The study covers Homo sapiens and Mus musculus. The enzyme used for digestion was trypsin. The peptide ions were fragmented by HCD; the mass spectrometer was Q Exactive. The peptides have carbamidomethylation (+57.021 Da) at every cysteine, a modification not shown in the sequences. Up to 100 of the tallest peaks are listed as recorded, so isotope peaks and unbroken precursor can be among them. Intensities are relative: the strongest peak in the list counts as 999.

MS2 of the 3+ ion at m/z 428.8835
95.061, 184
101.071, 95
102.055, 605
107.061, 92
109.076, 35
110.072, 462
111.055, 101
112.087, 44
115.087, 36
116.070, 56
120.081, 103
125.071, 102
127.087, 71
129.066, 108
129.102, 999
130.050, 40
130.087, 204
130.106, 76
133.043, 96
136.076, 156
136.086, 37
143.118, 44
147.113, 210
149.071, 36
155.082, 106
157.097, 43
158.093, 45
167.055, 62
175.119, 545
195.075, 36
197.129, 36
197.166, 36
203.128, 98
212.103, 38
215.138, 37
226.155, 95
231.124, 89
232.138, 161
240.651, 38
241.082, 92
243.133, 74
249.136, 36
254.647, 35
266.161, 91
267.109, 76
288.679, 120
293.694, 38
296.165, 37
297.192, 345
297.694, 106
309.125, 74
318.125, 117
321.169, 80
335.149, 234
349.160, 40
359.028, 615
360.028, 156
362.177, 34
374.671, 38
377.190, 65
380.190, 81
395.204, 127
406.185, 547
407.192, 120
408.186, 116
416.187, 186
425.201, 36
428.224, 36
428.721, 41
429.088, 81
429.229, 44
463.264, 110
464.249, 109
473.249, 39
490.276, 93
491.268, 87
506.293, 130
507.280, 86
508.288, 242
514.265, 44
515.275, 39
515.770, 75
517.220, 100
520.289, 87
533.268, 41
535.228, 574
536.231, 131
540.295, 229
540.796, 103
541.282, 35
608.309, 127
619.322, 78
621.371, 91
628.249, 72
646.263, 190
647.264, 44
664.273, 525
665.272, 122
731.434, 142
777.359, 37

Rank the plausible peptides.
KHELLEEACR
Chance of being right: 0.99

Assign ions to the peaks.
imm(E) 102.055; imm(H) 110.072; imm(R-17) 112.087; b2-17^2 125.071; imm(C(cam)) 133.043; y1-17 158.093; y1 175.119; b2-17 249.136; b4^2 254.647; b2 266.161; y2-17 318.125; y2 335.149; b3-18 377.190; internal HEL 380.190; b3 395.204; y3 406.185; y3 iso1 407.192; b4-18 490.276; b4-17 491.268; b4 508.288; y4-18 517.220; y4 535.228; y4 iso1 536.231; b5 621.371; y5-18 646.263; y5-18 iso1 647.264; y5 664.273; y5 iso1 665.272; y6 777.359

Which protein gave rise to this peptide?
Liprin-alpha-3 (PPFIA3, O75145, Homo sapiens), residues 821 to 830; the same sequence is also encoded elsewhere (other genes: 1).

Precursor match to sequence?
Calculated m/z: 428.8837; error: -0.4 ppm.

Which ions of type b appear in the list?
b2, b3, b4 and b5.

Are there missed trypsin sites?
1, on the C-terminal side of K1.